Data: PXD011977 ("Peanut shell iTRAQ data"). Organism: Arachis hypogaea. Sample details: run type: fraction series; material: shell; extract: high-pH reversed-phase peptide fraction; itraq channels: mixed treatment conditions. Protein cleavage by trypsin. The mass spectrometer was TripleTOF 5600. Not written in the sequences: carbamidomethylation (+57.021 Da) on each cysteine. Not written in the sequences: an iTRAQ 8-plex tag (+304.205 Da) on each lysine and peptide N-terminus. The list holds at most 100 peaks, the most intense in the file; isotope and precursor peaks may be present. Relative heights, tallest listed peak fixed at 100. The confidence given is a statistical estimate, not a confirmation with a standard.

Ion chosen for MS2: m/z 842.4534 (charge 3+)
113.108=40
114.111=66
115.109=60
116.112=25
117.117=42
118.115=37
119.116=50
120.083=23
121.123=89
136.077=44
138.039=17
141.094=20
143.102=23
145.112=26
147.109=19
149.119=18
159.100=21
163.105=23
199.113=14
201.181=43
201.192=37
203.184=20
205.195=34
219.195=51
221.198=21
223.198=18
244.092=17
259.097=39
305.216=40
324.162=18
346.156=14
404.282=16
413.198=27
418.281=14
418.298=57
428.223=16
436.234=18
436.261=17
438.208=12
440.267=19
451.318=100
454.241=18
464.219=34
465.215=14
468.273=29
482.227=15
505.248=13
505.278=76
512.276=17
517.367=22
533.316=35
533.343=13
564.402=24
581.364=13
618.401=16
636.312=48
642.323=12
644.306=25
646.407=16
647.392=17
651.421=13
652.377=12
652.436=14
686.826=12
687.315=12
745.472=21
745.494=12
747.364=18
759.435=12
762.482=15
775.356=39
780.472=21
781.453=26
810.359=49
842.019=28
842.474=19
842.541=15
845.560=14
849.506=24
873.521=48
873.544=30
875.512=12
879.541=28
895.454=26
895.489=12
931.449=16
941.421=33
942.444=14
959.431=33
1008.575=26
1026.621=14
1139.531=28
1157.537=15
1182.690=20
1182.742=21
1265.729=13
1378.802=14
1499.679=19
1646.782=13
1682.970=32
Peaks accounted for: 451.318 is y1 +K; 564.402 is y2 +L; 759.435 is y9++; 468.273 is b1 +Y; 581.364 is b2 +I; 781.453 is b4 +AE; 895.489 is b5 +N; 1008.575 is b6 +L; 842.474 is prec+++; 136.077 is immonium Y; 305.216 is cleaved tag; 113.108 is reporter ion; 114.111 is reporter ion; 115.109 is reporter ion; 116.112 is reporter ion; 117.117 is reporter ion; 118.115 is reporter ion; 119.116 is reporter ion
Leading candidate: YIAENLPWIQYHELK, 0.90
Calculated mass: 2524.3940 Da
Mass error: -22.0 ppm
Explained intensity: 26%
Bonds covered: 7 of 14
Source protein: AB hydrolase-1 domain-containing protein (Ahy_A02g005613, A0A445E760)
Location: 368-382
Species: Arachis hypogaea
Stretches of unproven order: A3-E4, P7-E13